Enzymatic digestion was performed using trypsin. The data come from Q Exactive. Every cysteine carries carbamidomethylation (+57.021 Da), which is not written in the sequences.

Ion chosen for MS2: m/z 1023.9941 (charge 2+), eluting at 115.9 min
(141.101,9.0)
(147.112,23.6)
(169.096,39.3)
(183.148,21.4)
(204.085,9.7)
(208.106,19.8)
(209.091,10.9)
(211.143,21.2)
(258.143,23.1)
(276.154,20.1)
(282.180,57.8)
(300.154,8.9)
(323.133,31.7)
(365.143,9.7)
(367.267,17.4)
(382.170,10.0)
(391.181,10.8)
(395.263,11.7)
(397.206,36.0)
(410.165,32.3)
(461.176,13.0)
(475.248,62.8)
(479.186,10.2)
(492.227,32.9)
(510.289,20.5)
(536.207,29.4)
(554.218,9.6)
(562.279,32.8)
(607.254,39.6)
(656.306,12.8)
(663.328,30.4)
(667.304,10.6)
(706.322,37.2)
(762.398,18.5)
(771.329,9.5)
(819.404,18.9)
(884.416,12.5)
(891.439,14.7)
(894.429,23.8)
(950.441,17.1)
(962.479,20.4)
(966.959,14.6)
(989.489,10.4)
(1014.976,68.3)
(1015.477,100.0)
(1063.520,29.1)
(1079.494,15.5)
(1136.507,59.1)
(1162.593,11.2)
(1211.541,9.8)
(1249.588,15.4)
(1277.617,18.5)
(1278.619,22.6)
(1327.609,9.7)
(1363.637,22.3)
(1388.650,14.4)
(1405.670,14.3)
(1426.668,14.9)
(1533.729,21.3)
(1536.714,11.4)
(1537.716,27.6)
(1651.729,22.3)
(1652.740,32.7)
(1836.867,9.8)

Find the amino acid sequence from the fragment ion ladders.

Converting the precursor at m/z 1023.9941 (2+) to neutral mass gives 2045.974 Da.

Series: y; read from: C-terminus; start: water plus a proton (19.018):
y1 147.112: +128.094 = K
y2 276.154: +129.042 = E
y3 391.181: +115.027 = D
y4 492.227: +101.046 = T
y5 607.254: +115.027 = D
y6 706.322: +99.068 = V
y7 819.404: +113.082 = L/I
y8 950.441: +131.037 = M
y9 1079.494: +129.053 = E
y10 1136.507: +57.013 = G
y11 1249.588: +113.081 = L/I
y12 1363.637: +114.049 = N
y14 1533.729: +170.092 = maybe A + V, or G + L/I; order not shown
Last y ion to MH+: 513.25 = an unassigned stretch

Reading, N- to C-terminus: <513.25><170.092>NLGEMLVDTDEK (unresolved stretches are given as masses). L stands for leucine or isoleucine, which have the same mass.

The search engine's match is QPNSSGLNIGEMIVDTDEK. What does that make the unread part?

513.25: QPNSS, 513.218 by calculation
170.092: GL, 170.106 by calculation
The whole peptide comes to 2045.958 Da, against 2045.974 measured.

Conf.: 0.90
What each peak is: [(147.11, "y1"), (208.11, "b2-H2O"), (209.09, "b2-NH3"), (258.14, "y2-H2O"), (276.15, "y2"), (300.15, "internal IGE"), (323.13, "b3-NH3"), (391.18, "y3"), (410.17, "b4-NH3"), (492.23, "y4"), (554.22, "b6-NH3"), (607.25, "y5"), (667.30, "b7-NH3"), (706.32, "y6"), (819.40, "y7"), (894.43, "b9-NH3"), (950.44, "y8"), (1014.98, "p-H2O++"), (1015.48, "p-H2O++ isotope"), (1079.49, "y9"), (1136.51, "y10"), (1249.59, "y11"), (1363.64, "y12"), (1533.73, "y14"), (1537.72, "b15-H2O")]